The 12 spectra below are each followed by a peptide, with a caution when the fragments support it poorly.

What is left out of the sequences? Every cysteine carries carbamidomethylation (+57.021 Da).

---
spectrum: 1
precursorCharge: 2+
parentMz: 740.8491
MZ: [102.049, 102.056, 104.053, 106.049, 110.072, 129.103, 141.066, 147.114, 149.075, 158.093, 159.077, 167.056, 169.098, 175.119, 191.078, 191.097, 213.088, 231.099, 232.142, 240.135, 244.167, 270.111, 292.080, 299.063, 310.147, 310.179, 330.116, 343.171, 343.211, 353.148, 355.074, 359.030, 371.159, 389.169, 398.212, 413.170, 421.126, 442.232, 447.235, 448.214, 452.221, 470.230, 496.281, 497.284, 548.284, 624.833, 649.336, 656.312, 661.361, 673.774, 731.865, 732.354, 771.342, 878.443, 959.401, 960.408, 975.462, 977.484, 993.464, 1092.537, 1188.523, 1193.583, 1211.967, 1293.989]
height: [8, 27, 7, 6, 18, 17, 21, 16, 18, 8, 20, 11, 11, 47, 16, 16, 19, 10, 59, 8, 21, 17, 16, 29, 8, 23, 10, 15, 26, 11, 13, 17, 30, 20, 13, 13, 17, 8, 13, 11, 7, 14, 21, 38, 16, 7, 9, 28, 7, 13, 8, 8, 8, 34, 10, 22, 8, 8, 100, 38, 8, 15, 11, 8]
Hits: no peptide assigned

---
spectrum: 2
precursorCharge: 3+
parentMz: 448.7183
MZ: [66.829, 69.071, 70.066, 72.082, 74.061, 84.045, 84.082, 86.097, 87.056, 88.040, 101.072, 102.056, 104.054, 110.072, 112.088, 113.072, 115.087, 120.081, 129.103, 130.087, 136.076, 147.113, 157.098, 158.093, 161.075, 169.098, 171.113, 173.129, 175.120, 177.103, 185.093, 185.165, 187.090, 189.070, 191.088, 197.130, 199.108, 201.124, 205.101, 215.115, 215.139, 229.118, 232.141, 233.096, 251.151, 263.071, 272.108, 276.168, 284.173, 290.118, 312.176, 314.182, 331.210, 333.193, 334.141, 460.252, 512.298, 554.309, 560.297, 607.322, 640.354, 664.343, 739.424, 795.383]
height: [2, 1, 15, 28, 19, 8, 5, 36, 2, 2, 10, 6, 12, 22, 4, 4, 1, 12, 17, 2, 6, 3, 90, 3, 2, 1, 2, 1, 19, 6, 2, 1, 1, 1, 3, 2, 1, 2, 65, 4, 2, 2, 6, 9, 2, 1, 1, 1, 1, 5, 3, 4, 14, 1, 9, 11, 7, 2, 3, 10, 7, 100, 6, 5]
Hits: unidentified

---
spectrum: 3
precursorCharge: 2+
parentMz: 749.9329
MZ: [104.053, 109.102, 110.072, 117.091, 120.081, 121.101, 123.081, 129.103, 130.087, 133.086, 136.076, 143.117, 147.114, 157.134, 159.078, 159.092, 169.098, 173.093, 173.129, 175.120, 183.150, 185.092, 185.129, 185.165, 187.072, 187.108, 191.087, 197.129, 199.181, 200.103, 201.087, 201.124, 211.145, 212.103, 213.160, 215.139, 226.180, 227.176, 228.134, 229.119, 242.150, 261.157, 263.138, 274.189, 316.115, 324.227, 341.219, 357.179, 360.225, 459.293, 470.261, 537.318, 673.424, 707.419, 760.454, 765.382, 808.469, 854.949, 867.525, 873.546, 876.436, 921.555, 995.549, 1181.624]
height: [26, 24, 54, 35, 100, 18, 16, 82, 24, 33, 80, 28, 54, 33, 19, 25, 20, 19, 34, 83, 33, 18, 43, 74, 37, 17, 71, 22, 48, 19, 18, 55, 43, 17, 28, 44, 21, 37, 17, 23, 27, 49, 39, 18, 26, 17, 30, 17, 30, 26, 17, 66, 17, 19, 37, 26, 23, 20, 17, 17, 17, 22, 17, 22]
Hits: unassigned

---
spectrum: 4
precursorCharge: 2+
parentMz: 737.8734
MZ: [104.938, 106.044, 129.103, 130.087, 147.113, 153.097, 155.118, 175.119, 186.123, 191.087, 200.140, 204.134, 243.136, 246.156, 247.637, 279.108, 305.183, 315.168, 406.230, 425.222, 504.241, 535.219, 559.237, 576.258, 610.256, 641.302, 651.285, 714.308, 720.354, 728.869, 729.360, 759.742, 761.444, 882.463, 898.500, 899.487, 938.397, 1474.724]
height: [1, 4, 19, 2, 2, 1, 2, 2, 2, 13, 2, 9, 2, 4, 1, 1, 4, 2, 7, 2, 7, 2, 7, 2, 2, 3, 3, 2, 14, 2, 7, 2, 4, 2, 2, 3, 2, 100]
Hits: no reliable match

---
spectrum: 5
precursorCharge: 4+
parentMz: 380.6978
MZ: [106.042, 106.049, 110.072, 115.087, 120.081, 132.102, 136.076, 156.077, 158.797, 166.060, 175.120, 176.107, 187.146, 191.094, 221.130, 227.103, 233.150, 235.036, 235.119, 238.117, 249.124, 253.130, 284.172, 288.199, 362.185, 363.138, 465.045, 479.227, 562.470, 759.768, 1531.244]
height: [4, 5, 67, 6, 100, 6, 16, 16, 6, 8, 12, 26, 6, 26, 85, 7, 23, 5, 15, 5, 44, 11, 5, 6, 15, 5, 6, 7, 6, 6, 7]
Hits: unassigned

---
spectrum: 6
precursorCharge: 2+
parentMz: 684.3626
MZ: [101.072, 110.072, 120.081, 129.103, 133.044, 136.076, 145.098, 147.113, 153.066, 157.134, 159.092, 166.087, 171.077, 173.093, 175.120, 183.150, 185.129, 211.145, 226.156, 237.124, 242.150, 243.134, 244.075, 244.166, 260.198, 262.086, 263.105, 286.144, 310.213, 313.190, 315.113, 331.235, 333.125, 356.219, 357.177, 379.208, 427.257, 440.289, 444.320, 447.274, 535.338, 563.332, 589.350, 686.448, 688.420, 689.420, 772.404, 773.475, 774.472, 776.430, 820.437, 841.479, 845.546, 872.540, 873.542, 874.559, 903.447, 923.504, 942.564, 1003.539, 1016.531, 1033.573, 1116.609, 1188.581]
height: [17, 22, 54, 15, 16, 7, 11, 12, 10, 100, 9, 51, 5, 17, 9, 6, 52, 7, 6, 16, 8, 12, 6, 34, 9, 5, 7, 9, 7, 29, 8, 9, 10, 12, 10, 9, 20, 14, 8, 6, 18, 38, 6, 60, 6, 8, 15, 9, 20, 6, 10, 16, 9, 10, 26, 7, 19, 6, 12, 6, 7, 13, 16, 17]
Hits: unidentified

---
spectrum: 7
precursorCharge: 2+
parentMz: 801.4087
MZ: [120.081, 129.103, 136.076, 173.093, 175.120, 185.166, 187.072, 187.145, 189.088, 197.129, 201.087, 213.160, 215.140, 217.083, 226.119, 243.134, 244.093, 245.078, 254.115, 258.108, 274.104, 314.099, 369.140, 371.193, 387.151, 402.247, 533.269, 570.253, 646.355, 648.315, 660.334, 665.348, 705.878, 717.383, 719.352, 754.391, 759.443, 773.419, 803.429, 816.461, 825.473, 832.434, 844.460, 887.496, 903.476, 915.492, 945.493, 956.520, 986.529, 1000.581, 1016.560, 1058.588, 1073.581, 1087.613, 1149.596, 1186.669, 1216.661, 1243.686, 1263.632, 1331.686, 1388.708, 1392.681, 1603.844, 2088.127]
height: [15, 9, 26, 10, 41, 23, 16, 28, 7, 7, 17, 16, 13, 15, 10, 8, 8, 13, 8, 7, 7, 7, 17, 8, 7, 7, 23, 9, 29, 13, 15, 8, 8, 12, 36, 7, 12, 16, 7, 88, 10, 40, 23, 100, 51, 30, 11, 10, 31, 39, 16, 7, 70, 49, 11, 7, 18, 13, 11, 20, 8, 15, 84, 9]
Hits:
* GTDAAALGEVATGLAER (confidence 55%)
Assignments: [(175.12, "y1"), (646.36, "y6"), (717.38, "y7"), (816.46, "y8"), (945.49, "y9"), (274.10, "b3")]

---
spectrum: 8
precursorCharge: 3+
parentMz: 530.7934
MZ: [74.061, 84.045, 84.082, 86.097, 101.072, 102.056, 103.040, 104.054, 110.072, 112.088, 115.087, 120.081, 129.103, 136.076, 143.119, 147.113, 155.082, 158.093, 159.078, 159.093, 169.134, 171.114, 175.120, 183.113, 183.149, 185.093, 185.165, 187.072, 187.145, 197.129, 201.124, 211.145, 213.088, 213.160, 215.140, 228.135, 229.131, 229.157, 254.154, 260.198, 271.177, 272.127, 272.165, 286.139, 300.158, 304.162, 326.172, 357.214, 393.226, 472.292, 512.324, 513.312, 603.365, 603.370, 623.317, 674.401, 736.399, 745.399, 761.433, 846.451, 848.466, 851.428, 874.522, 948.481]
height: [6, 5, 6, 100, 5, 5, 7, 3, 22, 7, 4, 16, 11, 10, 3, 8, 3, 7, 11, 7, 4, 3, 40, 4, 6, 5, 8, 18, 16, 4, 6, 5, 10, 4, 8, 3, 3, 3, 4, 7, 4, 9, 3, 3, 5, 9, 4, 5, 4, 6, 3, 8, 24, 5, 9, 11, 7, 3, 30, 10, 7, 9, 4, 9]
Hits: unassigned

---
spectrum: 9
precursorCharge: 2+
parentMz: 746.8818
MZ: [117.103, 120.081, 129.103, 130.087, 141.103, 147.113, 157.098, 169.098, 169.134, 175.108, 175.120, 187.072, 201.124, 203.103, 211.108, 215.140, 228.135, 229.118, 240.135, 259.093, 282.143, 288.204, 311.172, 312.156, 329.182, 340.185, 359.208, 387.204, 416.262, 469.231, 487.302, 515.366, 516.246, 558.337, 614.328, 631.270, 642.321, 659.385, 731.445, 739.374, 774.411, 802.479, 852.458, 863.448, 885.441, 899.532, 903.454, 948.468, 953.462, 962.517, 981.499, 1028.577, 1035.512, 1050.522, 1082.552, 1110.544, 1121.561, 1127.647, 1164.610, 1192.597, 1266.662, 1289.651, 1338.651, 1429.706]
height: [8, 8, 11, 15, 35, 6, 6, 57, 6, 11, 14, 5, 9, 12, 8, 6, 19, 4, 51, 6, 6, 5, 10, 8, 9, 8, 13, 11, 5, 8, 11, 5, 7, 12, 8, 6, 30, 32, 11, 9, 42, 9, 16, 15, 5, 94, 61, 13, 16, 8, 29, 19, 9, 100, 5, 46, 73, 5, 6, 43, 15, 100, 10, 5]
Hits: no peptide assigned

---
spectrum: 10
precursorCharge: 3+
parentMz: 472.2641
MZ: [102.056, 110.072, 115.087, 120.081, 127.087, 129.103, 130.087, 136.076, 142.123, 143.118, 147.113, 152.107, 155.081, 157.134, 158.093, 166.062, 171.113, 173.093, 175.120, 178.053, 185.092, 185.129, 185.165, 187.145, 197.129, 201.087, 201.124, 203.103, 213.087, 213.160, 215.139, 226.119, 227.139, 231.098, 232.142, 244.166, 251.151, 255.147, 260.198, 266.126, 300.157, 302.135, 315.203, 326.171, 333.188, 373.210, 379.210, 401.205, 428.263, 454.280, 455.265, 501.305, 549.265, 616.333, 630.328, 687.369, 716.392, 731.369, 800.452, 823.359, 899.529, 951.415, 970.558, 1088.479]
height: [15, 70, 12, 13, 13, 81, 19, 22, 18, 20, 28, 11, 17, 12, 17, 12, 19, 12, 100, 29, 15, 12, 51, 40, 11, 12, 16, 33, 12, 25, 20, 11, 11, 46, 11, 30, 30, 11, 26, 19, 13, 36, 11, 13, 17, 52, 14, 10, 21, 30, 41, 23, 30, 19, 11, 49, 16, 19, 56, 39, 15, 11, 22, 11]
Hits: none found

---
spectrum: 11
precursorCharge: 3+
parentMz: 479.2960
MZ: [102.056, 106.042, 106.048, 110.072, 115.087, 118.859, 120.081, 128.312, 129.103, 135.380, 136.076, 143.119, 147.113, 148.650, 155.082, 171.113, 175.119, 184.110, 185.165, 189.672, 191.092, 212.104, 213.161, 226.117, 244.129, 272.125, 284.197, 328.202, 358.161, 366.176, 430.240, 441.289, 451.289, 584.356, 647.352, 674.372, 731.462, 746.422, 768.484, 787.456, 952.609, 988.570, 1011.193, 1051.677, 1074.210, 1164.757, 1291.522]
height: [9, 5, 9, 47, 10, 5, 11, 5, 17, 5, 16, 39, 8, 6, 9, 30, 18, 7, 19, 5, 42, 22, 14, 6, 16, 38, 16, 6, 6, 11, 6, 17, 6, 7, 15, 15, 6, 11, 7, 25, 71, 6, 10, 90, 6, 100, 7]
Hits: not identified

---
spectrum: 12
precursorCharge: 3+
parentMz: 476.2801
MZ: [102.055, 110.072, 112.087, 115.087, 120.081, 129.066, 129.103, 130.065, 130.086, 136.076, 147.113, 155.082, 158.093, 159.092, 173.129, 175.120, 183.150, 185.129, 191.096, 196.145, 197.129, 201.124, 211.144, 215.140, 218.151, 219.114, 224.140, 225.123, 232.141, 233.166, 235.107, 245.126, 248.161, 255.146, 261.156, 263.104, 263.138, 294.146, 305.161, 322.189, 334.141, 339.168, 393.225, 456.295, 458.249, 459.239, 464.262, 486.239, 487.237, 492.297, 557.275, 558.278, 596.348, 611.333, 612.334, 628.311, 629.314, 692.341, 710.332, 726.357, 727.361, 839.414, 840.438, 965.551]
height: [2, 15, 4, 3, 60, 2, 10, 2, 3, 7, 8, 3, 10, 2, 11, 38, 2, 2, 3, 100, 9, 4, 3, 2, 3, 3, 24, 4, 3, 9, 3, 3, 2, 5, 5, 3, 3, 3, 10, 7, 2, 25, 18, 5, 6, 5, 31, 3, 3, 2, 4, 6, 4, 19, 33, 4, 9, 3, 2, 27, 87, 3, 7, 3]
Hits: no peptide assigned

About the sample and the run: Organism: Streptomyces rimosus subsp. rimosus. Enzyme used for proteolysis: trypsin. Measurements were performed with Q Exactive HF as the instrument. Peaks come from MaxQuant's processed lists, in which most multiply charged fragments are given as 1+.